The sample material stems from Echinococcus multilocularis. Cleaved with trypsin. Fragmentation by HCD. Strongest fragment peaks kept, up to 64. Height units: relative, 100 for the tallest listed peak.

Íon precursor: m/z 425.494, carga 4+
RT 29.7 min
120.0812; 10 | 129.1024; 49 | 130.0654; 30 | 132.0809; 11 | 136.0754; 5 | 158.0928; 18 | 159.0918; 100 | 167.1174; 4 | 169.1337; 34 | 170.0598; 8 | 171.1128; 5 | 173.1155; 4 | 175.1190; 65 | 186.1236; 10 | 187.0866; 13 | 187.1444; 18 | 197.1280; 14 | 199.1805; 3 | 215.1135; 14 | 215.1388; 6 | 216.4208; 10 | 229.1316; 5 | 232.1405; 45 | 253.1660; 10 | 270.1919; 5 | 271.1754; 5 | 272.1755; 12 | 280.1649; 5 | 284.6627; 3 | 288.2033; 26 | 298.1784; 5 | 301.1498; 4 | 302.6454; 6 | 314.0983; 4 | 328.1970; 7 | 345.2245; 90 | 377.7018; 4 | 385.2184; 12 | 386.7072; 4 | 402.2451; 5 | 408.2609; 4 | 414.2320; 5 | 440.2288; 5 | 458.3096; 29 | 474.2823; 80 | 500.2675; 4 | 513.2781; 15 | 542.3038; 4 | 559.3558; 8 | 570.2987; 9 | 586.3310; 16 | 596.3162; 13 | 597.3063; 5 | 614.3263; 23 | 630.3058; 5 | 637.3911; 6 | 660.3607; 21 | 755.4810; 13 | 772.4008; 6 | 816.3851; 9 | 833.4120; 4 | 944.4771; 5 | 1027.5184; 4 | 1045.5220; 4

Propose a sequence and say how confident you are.
LGKDSEWKPVTILGR
Match probability: 0.99
Also possible: n/a

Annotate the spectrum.
158.0928,y1-NH3
159.0918,W immonium
169.1337,int(PV-CO)
171.1128,b2
173.1155,y3++
175.1190,y1
186.1236,int(GK)
187.1444,int(TI-CO)
197.1280,int(PV)
215.1135,y2-NH3
215.1388,int(TI)
232.1405,y2
271.1754,y5-H2O++
280.1649,int(PVT-H2O)
298.1784,int(PVT)
301.1498,int(GKD)
328.1970,y3-NH3
345.2245,y3
414.2320,b4
458.3096,y4
559.3558,y5
630.3058,b6
755.4810,y7
816.3851,b7
944.4771,b8

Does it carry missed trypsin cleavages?
Yes; the enzyme missed 1, after K3.

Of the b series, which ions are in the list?
b2, b4, b6, b7 and b8.

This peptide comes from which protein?
Small ribosomal subunit protein uS5 (EmuJ_000726300, A0A068YBX4), residues 35 to 49.